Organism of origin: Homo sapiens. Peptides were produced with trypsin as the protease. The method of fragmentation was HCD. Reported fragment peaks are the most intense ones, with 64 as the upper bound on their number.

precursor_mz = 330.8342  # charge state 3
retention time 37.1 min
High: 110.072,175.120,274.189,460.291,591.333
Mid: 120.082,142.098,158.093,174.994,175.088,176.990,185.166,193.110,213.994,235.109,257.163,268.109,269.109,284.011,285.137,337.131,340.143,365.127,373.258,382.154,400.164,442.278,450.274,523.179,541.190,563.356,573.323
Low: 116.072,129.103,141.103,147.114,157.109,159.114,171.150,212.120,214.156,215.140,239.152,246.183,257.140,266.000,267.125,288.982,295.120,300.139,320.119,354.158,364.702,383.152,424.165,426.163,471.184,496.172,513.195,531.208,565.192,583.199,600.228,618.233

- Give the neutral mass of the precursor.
  Multiplying (m/z − 1.00728) by 3 gives a neutral mass of 989.481 Da.

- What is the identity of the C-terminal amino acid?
  Arginine [R].

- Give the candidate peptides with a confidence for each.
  {"DFHMSVVR": "99%"}

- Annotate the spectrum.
  274.189 = y2 | 175.120 = y1 | 460.291 = y4 | 110.072 = imm(H) | 591.333 = y5 | 373.258 = y3 | 382.154 = b3-H2O | 400.164 = b3 | 285.137 = int FH | 257.163 = y2-NH3 | 120.082 = imm(F) | 235.109 = a2 | 158.093 = y1-NH3 | 269.109 = int HM | 442.278 = y4-H2O | 573.323 = y5-H2O | 513.195 = b4-H2O | 600.228 = b5-H2O | 531.208 = b4 | 618.233 = b5 | 157.109 = y1-H2O | 364.702 = y6++ | 257.140 = int FH-CO

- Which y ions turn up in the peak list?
  y1, y2, y3, y4, y5 and y6.

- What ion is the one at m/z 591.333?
  m/z 591.333 represents y5, namely the last 5 residues (MSVVR), charge 1+.

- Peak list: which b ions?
  b3, b4 and b5.

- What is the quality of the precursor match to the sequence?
  Calculation gives m/z 330.8324, hence an error of +5.5 ppm.